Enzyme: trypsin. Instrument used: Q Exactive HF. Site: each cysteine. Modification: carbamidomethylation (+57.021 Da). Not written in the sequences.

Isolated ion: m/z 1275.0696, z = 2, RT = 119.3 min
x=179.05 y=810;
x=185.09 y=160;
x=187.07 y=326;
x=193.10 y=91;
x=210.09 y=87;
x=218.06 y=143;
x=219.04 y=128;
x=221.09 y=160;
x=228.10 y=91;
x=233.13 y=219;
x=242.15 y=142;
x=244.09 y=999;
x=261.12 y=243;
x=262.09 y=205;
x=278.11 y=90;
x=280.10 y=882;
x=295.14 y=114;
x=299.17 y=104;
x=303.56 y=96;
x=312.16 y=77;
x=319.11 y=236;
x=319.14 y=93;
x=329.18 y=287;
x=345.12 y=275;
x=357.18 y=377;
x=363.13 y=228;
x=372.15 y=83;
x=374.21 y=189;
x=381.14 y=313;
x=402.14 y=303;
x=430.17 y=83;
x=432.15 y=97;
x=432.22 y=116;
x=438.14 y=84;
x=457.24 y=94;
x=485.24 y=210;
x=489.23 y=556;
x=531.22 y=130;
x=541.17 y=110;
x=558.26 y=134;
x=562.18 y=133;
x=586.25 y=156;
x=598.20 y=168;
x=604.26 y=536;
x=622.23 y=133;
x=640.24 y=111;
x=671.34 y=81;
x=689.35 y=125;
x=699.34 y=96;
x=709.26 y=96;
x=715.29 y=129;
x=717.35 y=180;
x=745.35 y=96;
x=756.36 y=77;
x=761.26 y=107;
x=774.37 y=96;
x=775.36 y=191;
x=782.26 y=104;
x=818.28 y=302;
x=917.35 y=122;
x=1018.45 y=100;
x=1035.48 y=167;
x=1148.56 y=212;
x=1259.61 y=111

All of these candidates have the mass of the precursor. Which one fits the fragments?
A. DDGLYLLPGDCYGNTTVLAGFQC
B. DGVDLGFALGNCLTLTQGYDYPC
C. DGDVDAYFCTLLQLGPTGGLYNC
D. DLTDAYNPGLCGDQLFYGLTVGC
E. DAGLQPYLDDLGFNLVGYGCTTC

Answer: E

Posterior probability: 99%
Peak labels:
y1 +C: 179.05
y2 +T: 280.10
y3 +T: 381.14
y4 +C: 541.17
y5 +G: 598.20
y6 +Y: 761.26
y7 +G: 818.28
y8 +V: 917.35
b2 +DA: 187.07
b3 +G: 244.09
b4 +L: 357.18
b5 +Q: 485.24
b7 +PY: 745.35
y2-H2O: 262.09
y3-H2O: 363.13
a4: 329.18
a5: 457.24
int. GY-CO: 193.10
int. GC: 218.06
int. GY: 221.09
int. PY-CO: 233.13
int. LQ: 242.15
int. PY: 261.12
int. GYG: 278.11
int. GLQ: 299.17
int. GCT: 319.11
int. GFN: 319.14
int. PYL: 374.21
int. LGFN: 432.22
int. GYGC: 438.14
int. PYLD: 489.23
int. PYLDD: 604.26
int. PYLDDL: 717.35